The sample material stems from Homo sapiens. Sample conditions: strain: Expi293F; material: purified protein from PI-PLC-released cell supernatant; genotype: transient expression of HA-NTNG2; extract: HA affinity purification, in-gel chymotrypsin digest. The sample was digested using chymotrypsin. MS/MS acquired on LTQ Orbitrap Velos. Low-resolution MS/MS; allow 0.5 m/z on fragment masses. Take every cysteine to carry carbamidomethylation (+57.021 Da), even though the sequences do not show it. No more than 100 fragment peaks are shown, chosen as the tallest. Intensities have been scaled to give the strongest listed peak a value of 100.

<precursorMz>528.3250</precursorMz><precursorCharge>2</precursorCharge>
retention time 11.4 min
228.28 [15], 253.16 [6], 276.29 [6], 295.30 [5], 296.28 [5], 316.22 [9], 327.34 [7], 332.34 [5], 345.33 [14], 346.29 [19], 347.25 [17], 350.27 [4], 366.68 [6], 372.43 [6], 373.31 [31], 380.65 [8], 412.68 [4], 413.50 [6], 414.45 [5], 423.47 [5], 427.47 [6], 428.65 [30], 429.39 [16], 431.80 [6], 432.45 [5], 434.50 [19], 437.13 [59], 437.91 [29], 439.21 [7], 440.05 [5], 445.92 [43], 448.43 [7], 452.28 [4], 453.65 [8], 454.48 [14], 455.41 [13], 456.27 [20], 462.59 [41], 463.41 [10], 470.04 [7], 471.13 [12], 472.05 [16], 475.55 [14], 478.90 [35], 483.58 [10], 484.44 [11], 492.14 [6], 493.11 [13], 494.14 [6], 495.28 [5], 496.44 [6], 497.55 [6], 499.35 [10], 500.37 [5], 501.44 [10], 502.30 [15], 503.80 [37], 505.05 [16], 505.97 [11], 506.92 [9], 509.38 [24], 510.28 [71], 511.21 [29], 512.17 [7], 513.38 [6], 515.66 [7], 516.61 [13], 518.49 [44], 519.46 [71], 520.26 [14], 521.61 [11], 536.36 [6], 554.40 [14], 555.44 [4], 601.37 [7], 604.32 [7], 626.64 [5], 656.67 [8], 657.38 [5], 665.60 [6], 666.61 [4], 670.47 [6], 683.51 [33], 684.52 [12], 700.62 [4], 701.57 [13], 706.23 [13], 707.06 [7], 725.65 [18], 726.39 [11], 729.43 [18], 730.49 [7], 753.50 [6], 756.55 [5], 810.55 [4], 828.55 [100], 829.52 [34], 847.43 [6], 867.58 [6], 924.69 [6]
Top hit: VKVKVEPSGI [0.99]
Mods: none
Elemental formula: C48H86N12O14
Calculated monoisotopic mass: 1054.6386 Da
Precursor mass error: -3.0 ppm
Protein: Netrin-G2 (NTNG2, Q96CW9)
Position in protein: 50-59
Organism: Homo sapiens
Stretches of unproven order: none
Peak annotations: 828.55 is y8, 519.46 is p-18^2+, 478.90 is y9^2+, 829.52 is y8 13C, 683.51 is b6, 373.31 is y4, 729.43 is y7, 228.28 is b2, 502.30 is y5, 554.40 is b5, 684.52 is b6 13C, 327.34 is b3, 601.37 is y6, 730.49 is y7 13C, 427.47 is a4, 867.58 is b8, 536.36 is b5-18, 276.29 is y3, 924.69 is b9, 810.55 is y8-18, 555.44 is b5 13C